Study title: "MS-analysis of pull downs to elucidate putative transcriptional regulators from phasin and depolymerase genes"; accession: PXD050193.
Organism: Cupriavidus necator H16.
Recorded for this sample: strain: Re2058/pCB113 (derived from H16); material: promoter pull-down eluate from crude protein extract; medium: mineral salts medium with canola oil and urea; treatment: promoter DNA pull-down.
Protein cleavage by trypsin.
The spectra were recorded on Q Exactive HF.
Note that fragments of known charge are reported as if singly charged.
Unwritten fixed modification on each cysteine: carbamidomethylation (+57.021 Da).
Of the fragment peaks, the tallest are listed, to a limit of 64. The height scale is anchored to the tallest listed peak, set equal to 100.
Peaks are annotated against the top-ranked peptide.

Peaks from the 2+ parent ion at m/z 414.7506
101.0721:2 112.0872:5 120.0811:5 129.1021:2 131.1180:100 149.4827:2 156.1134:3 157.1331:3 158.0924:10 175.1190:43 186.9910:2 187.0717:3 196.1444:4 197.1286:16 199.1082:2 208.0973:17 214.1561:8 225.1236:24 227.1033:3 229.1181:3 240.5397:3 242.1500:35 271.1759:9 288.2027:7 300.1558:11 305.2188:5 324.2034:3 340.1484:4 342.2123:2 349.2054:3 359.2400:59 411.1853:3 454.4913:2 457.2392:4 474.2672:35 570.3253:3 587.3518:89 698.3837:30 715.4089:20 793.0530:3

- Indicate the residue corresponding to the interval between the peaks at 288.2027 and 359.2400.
  A residue mass of 71.0371, that of alanine (A), matches the observed gap of 71.0373.

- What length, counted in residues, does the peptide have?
  Residues: 7.

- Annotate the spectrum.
  101.0721,imm. Q
112.0872,imm. R-17
158.0924,y1-17
175.1190,y1
187.0717,internal DA
214.1561,a2
225.1236,b2-17
229.1181,internal LD
242.1500,b2
271.1759,y2-17
288.2027,y2
300.1558,internal LDA
342.2123,y3-17
349.2054,y6-18^2
359.2400,y3
457.2392,y4-17
474.2672,y4
570.3253,y5-17
587.3518,y5
698.3837,y6-17
715.4089,y6

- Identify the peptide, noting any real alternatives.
  LQLDALR
Posterior probability: 0.99
Not ruled out: none in contention

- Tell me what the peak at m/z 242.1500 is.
  At m/z 242.1500 the ion is b2, which denotes the first 2 residues (LQ), charge 1+.

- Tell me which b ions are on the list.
  b2.

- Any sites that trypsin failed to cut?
  It has none.